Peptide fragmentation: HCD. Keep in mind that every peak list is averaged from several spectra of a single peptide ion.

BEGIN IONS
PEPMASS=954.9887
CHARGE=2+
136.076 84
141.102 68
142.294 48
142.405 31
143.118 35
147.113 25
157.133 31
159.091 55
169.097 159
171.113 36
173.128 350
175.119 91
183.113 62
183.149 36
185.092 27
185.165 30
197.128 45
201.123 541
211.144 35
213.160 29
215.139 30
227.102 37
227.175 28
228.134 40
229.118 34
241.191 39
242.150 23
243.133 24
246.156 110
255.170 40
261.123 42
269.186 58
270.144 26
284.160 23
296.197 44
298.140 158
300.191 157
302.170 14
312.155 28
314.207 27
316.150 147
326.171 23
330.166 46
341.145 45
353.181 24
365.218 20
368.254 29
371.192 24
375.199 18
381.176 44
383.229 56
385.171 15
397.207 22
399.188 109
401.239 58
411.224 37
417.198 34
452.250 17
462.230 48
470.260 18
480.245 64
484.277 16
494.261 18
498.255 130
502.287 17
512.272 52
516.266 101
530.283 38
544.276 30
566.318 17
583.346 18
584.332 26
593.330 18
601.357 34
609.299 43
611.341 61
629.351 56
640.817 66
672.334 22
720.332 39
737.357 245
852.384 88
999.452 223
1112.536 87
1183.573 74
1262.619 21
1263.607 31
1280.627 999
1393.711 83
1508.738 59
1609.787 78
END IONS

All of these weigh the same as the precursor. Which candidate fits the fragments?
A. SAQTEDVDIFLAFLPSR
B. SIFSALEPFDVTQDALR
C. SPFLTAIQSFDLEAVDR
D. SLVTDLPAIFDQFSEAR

The answer is D.

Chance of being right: 0.99
Peak identities:
* 141.102 = int. PA-CO
* 169.097 = int. PA
* 173.128 = a2+
* 175.119 = y1+
* 183.113 = b2-H2O+
* 183.149 = int. LP-CO
* 185.165 = int. LV-CO
* 201.123 = b2+
* 211.144 = int. LP
* 213.160 = int. LV
* 229.118 = int. DL
* 246.156 = y2+
* 296.197 = int. LVT-H2O
* 298.140 = int. VTD-H2O
* 300.191 = b3+
* 312.155 = int. TDL-H2O
* 314.207 = int. LVT
* 316.150 = int. VTD
* 326.171 = int. DLP
* 330.166 = int. TDL
* 375.199 = y3+
* 383.229 = b4-H2O+
* 397.207 = int. DLPA
* 401.239 = b4+
* 462.230 = y4+
* 498.255 = b5-H2O+
* 516.266 = b5+
* 544.276 = int. PAIFD
* 601.357 = a6+
* 609.299 = y5+
* 611.341 = b6-H2O+
* 629.351 = b6+
* 640.817 = y11++
* 672.334 = int. PAIFDQ
* 720.332 = y6-NH3+
* 737.357 = y6+
* 852.384 = y7+
* 999.452 = y8+
* 1112.536 = y9+
* 1183.573 = y10+
* 1262.619 = y11-H2O+
* 1263.607 = y11-NH3+
* 1280.627 = y11+
* 1393.711 = y12+
* 1508.738 = y13+
* 1609.787 = y14+